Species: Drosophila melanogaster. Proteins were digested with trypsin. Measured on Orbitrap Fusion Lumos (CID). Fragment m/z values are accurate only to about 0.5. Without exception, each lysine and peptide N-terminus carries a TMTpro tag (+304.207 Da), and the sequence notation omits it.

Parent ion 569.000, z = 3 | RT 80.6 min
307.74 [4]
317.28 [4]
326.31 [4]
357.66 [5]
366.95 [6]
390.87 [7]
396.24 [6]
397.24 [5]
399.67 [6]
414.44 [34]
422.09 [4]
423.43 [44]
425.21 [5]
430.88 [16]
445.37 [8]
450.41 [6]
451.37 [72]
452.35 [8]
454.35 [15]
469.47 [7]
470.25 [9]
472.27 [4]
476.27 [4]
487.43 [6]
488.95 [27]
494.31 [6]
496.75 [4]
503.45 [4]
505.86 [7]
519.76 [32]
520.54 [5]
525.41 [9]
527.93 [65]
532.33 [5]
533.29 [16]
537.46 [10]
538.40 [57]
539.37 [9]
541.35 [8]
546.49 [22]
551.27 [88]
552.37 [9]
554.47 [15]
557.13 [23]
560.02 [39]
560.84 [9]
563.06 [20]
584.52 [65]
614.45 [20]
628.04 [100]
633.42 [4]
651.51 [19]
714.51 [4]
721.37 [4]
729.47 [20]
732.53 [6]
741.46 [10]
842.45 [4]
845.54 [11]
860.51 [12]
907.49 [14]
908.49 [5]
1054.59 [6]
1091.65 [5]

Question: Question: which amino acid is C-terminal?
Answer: Lysine, symbol K.

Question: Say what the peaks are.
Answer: b(8)++ (628.04), y(1) (451.37), b(5)++ (423.43), b(5)-H2O++ (414.44), b(6)++ (488.95), b(7)++ (546.49), y(2) (614.45), y(3) (729.47), p-H2O+++ (563.06), y(8)++ (651.51), y(4)++ (430.88), y(4) (860.51), b(5) (845.54), b(7)-H2O++ (537.46), y(1) isotope (452.35), b(4)++ (366.95), b(4) (732.53), y(5)++ (487.43), b(7) (1091.65), y(2)++ (307.74), b(4)-H2O (714.51), y(4)-H2O (842.45), b(2) (503.45)

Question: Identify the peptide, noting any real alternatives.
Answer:
1. VVQTIMDYK | 99%

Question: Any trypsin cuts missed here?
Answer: No, none.

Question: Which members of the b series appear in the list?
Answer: b2, b4, b5, b6, b7 and b8.